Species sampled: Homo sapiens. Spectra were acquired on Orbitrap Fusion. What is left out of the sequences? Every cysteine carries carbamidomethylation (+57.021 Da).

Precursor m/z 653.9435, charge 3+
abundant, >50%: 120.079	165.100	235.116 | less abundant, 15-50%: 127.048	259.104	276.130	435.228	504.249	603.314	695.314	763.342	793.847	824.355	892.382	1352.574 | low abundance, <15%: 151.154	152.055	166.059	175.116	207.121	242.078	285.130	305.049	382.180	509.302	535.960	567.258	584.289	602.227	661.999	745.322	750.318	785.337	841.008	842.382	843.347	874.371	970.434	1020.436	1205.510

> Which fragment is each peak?
175.116 -> y1, 435.228 -> y3, 602.227 -> y4, 276.130 -> b2, 842.382 -> b7, 970.434 -> b8, 504.249 -> y4-98, 603.314 -> y5-98, 763.342 -> y6-98, 382.180 -> y6-98(2+), 892.382 -> y7-98, 1020.436 -> y8-98, 1205.510 -> y10-98, 1352.574 -> y11-98, 745.322 -> y12-98(2+), 793.847 -> y13-98(2+), 259.104 -> b2-17, 207.121 -> int PH-28, 235.116 -> int PH, 285.130 -> int HF, 567.258 -> int PHFGQ, 695.314 -> int PHFGQQ, 120.079 -> imm F

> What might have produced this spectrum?
FQPHFGQQECVS[Phospho]PYR
Conf.: 99%

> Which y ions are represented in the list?
y1, y3 and y4.